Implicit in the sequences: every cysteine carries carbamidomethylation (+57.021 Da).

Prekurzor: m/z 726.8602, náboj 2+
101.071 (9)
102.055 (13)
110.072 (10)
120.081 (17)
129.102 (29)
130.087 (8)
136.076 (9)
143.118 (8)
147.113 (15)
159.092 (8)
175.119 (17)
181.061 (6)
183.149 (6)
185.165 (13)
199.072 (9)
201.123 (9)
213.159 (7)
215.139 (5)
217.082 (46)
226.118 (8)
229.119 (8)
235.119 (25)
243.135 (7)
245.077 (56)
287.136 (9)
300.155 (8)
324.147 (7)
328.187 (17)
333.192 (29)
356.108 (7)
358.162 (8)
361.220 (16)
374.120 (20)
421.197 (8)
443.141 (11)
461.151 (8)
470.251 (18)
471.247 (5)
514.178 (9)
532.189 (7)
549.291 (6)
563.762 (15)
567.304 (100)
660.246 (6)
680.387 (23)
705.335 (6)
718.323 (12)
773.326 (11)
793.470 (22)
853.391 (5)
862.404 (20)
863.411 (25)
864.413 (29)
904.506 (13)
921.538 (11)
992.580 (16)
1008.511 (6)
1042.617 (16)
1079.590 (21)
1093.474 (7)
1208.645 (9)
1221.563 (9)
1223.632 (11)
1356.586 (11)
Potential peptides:
  DEESAQLLPHWK, almost certain, 99%
Formula: C65H97N17O21; Explained intensity: 61%; Organism: Homo sapiens; Neutral mass: 1451.706 Da; Residues the ladder does not order: D1-E2
Peak labels: {"y1": 147.113, "y2": 333.192, "y3": 470.251, "y4": 567.304, "y5": 680.387, "y6": 793.470, "y7": 921.538, "y9": 1079.590, "y10": 1208.645, "b2": 245.077, "b3": 374.120, "b4": 461.151, "b5": 532.189, "b6": 660.246, "b7": 773.326, "y1-H2O": 129.102, "y1-NH3": 130.087, "y4-H2O": 549.291, "y7-NH3": 904.506, "b3-H2O": 356.108, "b4-H2O": 443.141, "b5-H2O": 514.178, "a2": 217.082, "internal-PH": 235.119, "internal-SAQ": 287.136, "internal-HW": 324.147, "internal-PHW": 421.197, "imm. Q": 101.071, "imm. E": 102.055, "imm. H": 110.072, "imm. W": 159.092}

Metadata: The sample was sourced from Homo sapiens. Conditions of this sample: run type: fraction series; strain: Hep3B; material: cells; health: hepatocellular carcinoma; method: Q Exactive, data-dependent LC-MS/MS; fraction: fraction 3. Peptides were fragmented with HCD.